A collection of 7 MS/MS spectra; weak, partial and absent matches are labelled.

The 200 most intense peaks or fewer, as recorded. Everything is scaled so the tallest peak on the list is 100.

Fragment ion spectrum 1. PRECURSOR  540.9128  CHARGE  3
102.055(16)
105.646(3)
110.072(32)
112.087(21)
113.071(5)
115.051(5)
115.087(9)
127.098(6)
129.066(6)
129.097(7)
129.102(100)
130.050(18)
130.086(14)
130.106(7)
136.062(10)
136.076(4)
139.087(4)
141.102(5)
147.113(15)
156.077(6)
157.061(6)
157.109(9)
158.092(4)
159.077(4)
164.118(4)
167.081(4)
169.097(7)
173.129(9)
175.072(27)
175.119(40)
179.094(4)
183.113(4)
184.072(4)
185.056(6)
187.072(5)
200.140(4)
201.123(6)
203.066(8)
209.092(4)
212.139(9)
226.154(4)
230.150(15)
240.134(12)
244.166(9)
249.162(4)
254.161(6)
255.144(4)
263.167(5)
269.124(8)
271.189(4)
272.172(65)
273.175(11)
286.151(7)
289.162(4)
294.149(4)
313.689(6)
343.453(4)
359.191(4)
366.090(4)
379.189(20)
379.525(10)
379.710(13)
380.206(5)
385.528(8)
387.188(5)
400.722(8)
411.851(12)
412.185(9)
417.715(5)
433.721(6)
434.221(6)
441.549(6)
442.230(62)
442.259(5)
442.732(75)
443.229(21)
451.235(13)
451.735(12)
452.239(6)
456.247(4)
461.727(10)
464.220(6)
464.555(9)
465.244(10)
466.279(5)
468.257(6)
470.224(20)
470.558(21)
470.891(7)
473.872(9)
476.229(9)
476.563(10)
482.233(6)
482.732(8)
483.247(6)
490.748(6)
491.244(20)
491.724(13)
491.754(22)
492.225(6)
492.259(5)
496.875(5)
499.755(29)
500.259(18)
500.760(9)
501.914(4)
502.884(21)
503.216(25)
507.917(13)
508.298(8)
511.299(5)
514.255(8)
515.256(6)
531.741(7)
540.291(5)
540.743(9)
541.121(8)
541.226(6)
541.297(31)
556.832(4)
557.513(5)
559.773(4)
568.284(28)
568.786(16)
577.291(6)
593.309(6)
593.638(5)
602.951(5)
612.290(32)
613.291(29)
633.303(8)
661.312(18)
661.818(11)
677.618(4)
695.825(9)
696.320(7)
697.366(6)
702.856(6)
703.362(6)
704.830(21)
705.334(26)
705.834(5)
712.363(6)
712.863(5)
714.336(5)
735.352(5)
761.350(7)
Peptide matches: unknown

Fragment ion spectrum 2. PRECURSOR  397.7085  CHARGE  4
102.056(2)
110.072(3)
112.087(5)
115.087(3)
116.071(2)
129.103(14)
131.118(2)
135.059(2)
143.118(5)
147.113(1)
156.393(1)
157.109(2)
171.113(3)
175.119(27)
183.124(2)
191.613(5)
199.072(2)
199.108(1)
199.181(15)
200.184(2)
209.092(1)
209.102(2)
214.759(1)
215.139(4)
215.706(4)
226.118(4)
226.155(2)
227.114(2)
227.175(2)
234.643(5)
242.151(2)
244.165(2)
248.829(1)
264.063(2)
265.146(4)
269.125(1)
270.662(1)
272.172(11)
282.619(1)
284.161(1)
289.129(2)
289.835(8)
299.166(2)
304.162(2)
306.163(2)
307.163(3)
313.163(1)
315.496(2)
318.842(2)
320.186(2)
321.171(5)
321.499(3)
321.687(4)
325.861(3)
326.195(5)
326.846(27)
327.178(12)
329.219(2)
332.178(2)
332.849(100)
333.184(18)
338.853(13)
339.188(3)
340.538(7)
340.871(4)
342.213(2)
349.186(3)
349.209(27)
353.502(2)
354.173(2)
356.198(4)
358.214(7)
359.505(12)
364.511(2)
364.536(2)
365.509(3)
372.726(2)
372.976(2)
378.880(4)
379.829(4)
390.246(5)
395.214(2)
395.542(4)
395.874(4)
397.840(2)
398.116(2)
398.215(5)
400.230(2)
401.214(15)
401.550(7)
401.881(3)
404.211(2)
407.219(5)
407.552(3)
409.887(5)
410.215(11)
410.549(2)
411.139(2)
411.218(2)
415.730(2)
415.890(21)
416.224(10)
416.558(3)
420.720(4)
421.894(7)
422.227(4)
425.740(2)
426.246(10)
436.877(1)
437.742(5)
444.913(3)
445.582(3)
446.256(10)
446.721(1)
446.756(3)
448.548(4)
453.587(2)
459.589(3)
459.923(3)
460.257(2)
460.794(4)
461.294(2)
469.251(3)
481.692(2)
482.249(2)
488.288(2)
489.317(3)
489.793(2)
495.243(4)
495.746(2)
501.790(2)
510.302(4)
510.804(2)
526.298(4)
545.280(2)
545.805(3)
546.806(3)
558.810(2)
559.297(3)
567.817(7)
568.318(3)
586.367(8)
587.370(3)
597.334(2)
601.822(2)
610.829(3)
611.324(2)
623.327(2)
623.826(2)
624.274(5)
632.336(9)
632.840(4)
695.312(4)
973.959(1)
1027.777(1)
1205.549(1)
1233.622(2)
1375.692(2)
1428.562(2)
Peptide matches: unassigned

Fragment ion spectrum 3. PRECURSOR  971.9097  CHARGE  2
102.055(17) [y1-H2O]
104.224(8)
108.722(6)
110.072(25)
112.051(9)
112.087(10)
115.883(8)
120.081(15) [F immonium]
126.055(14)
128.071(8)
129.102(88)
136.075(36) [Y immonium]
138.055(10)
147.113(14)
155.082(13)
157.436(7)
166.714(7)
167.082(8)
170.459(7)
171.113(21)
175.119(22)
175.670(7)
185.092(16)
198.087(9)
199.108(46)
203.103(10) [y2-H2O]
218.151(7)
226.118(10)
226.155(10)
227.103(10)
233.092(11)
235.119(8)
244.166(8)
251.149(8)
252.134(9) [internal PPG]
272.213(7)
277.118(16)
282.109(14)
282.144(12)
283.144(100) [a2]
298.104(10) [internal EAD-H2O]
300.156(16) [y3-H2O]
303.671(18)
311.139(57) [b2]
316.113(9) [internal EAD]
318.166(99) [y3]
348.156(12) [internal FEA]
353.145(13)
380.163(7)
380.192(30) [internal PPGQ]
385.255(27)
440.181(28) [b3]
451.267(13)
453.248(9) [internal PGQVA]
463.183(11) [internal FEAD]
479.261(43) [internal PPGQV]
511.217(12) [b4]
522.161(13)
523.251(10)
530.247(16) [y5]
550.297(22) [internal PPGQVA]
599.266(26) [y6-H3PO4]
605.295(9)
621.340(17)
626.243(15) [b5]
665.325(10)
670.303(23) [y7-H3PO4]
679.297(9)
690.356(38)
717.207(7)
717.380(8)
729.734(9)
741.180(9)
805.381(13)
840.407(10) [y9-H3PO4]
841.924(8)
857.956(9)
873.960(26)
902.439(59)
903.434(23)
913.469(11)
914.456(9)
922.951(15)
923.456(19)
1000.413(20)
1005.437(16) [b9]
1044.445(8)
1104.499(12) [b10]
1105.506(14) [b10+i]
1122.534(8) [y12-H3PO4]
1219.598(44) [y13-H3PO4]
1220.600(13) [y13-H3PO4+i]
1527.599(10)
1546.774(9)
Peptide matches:
1. YFEADPPGQVAAS(+79.97)PDPTT: 99%
Source protein: 5-hydroxymethyl-dUMP N-hydrolase (DNPH1, O43598); Taxon: Homo sapiens

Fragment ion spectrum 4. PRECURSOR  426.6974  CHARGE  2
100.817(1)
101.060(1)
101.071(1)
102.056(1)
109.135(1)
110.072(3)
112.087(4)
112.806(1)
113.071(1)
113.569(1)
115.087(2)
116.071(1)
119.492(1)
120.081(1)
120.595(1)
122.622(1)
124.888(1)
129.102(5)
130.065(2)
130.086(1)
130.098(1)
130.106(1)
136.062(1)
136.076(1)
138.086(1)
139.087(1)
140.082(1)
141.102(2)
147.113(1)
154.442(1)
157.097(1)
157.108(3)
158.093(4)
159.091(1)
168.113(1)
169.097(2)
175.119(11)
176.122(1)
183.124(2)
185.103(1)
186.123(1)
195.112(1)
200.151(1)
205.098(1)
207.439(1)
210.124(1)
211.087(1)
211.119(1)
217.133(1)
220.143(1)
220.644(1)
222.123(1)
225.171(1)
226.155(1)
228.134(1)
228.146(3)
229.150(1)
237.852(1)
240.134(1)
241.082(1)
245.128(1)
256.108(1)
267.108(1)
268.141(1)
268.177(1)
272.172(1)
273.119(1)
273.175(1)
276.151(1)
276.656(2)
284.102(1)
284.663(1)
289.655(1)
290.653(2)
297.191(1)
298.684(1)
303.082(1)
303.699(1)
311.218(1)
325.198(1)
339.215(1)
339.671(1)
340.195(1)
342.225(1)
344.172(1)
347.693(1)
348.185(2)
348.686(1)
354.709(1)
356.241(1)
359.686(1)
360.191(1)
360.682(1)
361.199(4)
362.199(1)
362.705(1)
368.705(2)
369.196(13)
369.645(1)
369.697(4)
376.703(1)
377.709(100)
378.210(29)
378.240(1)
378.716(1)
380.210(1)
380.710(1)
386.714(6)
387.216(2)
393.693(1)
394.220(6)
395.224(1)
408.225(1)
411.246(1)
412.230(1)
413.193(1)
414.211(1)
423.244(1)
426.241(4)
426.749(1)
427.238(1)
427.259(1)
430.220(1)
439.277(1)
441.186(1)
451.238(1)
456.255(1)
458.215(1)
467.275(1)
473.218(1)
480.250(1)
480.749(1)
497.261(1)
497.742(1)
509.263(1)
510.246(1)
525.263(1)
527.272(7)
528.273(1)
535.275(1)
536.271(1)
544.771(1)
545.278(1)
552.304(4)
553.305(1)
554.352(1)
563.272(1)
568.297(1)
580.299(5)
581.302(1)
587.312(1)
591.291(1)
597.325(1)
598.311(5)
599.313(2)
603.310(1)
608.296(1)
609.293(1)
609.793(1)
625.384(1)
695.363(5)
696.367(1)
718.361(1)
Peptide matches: unassigned

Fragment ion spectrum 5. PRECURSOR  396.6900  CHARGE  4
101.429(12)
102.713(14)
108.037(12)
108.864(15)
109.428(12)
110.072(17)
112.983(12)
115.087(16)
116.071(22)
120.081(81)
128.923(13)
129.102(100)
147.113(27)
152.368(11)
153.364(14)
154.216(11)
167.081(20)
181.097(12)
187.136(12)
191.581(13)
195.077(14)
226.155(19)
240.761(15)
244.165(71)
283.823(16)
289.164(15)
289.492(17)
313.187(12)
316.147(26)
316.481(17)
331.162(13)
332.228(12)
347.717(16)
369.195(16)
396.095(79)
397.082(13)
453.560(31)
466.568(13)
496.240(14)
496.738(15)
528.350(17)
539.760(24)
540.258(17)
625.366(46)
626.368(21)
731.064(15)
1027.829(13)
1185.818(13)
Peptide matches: not identified

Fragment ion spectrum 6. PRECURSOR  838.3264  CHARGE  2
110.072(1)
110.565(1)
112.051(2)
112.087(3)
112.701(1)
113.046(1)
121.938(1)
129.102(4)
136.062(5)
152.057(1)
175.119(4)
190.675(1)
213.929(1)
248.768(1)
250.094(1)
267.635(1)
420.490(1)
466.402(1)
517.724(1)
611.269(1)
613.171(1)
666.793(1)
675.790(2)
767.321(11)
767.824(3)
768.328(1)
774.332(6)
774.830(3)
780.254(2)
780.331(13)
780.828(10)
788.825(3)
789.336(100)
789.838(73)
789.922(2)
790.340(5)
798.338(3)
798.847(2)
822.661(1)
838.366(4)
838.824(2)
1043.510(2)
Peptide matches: no reliable match

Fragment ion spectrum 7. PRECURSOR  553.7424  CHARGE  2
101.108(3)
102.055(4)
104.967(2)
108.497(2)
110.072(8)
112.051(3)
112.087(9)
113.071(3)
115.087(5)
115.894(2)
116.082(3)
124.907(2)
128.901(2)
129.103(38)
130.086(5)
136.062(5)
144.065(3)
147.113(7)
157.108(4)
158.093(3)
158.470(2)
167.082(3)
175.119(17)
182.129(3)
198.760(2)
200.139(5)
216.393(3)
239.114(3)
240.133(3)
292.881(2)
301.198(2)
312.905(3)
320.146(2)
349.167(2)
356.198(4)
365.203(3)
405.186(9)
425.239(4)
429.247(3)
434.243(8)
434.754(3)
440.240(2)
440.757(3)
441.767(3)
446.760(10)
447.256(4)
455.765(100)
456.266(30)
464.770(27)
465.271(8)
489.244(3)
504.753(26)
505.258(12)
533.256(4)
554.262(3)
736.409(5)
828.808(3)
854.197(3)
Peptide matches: none found

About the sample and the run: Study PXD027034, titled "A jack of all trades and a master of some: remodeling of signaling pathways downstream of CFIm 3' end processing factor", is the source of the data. Sample origin: Homo sapiens. Acquired on Q Exactive HF.